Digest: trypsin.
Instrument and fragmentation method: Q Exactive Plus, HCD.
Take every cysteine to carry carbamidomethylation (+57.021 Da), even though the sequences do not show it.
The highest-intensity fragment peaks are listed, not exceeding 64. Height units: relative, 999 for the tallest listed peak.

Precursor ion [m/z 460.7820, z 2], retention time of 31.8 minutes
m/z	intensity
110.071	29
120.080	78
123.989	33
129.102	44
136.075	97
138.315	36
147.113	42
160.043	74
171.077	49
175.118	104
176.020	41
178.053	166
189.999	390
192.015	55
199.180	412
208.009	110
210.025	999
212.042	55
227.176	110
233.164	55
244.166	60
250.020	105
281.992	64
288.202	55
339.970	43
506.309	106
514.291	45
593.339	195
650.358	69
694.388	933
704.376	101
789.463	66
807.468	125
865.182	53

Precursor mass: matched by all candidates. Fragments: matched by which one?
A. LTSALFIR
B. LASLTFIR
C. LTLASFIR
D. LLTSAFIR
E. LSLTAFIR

Result: D, LLTSAFIR. For the b and y ions, the match counts are 3 for A, 3 for B, 4 for C, 7 for D and 4 for E.

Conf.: 99%
Peak identities: 175.12 = y1 | 288.20 = y2 | 506.31 = y4 | 593.34 = y5 | 694.39 = y6 | 807.47 = y7 | 227.18 = b2 | 789.46 = y7-H2O | 199.18 = a2 | 120.08 = immonium F